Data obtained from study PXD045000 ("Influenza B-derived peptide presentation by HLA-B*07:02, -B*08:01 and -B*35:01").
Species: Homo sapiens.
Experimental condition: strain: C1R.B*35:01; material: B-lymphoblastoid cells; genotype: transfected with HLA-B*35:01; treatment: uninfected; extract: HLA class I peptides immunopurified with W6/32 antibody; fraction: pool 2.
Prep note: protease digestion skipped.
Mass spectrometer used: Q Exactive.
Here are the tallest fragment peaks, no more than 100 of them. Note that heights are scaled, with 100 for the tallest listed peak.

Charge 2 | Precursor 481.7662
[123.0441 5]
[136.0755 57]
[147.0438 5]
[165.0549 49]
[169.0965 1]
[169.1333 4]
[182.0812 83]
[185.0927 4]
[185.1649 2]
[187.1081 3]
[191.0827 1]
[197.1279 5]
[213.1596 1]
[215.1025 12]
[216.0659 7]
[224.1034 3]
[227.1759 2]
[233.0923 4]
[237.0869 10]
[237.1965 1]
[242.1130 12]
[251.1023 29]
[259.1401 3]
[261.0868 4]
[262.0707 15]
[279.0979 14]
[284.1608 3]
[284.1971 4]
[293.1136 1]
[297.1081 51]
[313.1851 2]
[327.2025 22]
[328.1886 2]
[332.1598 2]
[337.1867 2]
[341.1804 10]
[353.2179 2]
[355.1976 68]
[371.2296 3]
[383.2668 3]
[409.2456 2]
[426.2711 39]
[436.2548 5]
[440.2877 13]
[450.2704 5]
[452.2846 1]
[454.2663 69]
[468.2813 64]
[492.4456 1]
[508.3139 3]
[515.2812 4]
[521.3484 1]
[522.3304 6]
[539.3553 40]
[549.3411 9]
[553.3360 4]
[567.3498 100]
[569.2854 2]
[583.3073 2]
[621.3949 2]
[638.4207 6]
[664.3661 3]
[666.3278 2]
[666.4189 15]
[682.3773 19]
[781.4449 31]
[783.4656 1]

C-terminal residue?
Tyrosine [Y].

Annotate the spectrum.
y1 = 182.0812, y2 = 297.1081, b2 = 197.1279, b3 = 284.1608, b4 = 341.1804, b5 = 454.2663, b6 = 567.3498, b7 = 666.4189, b8 = 781.4449, y2-H2O = 279.0979, b5-H2O = 436.2548, b6-H2O = 549.3411, a2 = 169.1333, a4 = 313.1851, a5 = 426.2711, a6 = 539.3553, a7 = 638.4207, internal-PS = 185.0927, internal-IV-CO = 185.1649, internal-VD-CO = 187.1081, internal-IV = 213.1596, internal-VD = 215.1025, internal-PSG-H2O = 224.1034, internal-LI = 227.1759, internal-PSG = 242.1130, internal-GLI = 284.1971, internal-IVD = 328.1886, internal-PSGL = 355.1976, internal-SGLI = 371.2296, internal-GLIV = 383.2668, internal-PSGLI = 468.2813, Y immonium = 136.0755

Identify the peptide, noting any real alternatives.
VPSGLIVDY
Probability correct: 0.99

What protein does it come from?
SHC SH2 domain-binding protein 1 (SHCBP1, Q8NEM2), residues 239 to 247.

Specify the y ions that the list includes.
y1 and y2.

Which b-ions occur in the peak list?
b2, b3, b4, b5, b6, b7 and b8.

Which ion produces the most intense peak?
The identity of the m/z 567.3498 peak is b6: the first 6 residues (VPSGLI), charge 1+.